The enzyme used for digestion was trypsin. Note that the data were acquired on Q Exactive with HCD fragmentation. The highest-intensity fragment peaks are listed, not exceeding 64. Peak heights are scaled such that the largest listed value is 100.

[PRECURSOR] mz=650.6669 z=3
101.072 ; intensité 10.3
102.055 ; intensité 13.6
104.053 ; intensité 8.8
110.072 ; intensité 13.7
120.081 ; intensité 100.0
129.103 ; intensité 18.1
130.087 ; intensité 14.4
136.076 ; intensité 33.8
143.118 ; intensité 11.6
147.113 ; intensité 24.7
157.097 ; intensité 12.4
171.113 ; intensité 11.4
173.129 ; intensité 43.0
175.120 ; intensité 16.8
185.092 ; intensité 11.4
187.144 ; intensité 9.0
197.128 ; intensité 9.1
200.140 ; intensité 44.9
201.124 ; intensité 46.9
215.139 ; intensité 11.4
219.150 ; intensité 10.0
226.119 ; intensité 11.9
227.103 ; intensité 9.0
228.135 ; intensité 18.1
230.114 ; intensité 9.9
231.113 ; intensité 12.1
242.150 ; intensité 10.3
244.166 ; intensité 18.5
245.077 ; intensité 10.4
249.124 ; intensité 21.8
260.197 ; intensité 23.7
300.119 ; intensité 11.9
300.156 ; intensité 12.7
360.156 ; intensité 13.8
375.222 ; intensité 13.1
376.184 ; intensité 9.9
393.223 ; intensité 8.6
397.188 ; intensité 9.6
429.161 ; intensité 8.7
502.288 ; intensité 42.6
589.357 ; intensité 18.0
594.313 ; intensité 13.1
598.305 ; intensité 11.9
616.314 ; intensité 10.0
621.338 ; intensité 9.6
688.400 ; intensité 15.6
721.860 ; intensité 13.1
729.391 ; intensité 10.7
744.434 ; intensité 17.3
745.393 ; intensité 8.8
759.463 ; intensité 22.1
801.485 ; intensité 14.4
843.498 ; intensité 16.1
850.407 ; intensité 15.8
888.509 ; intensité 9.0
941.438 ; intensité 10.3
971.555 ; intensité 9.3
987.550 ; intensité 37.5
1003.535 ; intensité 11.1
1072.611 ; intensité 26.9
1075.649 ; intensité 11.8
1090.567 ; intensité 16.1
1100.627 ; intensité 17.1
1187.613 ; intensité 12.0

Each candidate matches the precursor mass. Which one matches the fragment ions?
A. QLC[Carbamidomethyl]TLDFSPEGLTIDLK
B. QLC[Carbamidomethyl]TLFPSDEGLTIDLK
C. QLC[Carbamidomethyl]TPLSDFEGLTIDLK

B, sequence QLC[Carbamidomethyl]TLFPSDEGLTIDLK. Matches (b and y ions) = 8 for A, 12 for B and 7 for C.

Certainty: 99%
Identified fragments:
  101.072 a(1)
  102.055 immonium E
  120.081 immonium F
  129.103 y(1)-H2O
  130.087 y(1)-NH3
  147.113 y(1)
  242.150 b(2)
  260.197 y(2)
  300.119 internal PSD
  300.156 internal EGL
  375.222 y(3)
  429.161 internal PSDE
  589.357 y(5)
  594.313 y(11)++
  598.305 b(5)-H2O
  616.314 b(5)
  759.463 y(7)
  888.509 y(8)
  1003.535 y(9)
  1090.567 y(10)
  1187.613 y(11)